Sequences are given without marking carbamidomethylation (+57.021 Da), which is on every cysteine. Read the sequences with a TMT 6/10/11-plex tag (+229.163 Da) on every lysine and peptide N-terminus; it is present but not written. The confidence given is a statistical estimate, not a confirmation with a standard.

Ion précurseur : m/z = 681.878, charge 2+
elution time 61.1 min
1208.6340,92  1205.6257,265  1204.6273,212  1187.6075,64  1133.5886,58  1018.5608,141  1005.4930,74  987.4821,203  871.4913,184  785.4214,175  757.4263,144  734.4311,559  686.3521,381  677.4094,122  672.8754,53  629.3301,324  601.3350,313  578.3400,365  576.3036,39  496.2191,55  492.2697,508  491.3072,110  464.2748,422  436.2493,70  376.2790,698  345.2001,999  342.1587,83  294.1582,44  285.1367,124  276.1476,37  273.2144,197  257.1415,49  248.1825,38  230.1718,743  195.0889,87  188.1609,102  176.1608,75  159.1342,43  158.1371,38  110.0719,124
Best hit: DFHGVSDK [almost certain, 99%]
Modifications: only the fixed ones | Explained intensity: 83% | Species: Desulfitobacterium hafniense | Precursor neutral mass: 1361.741 Da | Order taken from the database: none
Assigned peaks:
110.0719 imm(H)
195.0889 int(HG)
230.1718 cleaved tag
257.1415 int(FH-CO)
285.1367 int(FH)
294.1582 int(HGV)
342.1587 int(FHG)
345.2001 b1
376.2790 y1
436.2493 y6++
464.2748 a2
491.3072 y2
492.2697 b2
578.3400 y3
601.3350 a3
629.3301 b3
672.8754 precursor-H2O++
677.4094 y4
686.3521 b4
734.4311 y5
757.4263 a5
785.4214 b5
871.4913 y6
987.4821 b7
1018.5608 y7

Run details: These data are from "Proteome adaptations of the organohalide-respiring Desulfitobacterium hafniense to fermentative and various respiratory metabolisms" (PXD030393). Derived from Desulfitobacterium hafniense DCB-2. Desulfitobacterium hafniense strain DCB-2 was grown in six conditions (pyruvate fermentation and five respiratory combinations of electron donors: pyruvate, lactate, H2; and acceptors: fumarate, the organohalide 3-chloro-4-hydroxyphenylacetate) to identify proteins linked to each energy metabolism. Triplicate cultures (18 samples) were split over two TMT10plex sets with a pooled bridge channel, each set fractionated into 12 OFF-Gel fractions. Conditions of this sample: strain: DCB-2; material: cells; extract: OFF-Gel peptide fraction; fraction: 05. The peptides result from digestion with trypsin. Setup: Orbitrap Fusion Lumos, HCD.